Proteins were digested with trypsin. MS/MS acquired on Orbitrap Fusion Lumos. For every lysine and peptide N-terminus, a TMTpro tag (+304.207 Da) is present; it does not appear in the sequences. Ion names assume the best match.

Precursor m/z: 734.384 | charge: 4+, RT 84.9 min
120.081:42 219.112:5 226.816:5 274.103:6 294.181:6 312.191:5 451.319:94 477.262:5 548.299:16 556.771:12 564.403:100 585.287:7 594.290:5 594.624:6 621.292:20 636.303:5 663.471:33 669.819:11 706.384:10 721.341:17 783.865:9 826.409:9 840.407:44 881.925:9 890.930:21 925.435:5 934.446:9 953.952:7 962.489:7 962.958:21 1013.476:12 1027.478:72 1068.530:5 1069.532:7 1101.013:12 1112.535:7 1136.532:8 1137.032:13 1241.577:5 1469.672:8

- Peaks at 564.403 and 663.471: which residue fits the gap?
  Observed 99.068, residue mass 99.068, matched to valine (V).

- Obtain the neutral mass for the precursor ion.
  In daltons, 2933.507, from (m/z − 1.00728) × 4.

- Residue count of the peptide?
  20 residues long.

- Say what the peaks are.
  451.319  y1 +K
564.403  y2 +L
663.471  y3 +V
1112.535  b6
556.771  b6++
1241.577  b7 +E
621.292  b7++
669.819  b8++ +P
1469.672  b9 +M
783.865  b10++ +P
840.407  b11++ +L
890.930  b12++ +T
934.446  b13++ +S
962.958  b14++ +G
1027.478  b15++ +E
1101.013  b16++ +F
1136.532  b17++ +A
881.925  b12-H2O++
925.435  b13-H2O++
953.952  b14-H2O++
219.112  int(FA)
274.103  int(SGE)
294.181  int(PLT-H2O)
312.191  int(PLT)
585.287  int(PLTSGE)
120.081  imm F
1137.032  b17++ isotope

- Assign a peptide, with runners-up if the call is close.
  EMFREDEPMPLTSGEFAVLK (99%)

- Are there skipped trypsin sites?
  Missed cleavages: 1; C-terminal to R4.

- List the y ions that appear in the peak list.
  y1, y2 and y3.

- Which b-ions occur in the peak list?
  b6, b7, b8, b9, b10, b11, b12, b13, b14, b15, b16 and b17.

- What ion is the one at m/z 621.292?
  The peak at m/z 621.292 belongs to b7++, i.e. the first 7 residues (EMFREDE), charge 2+.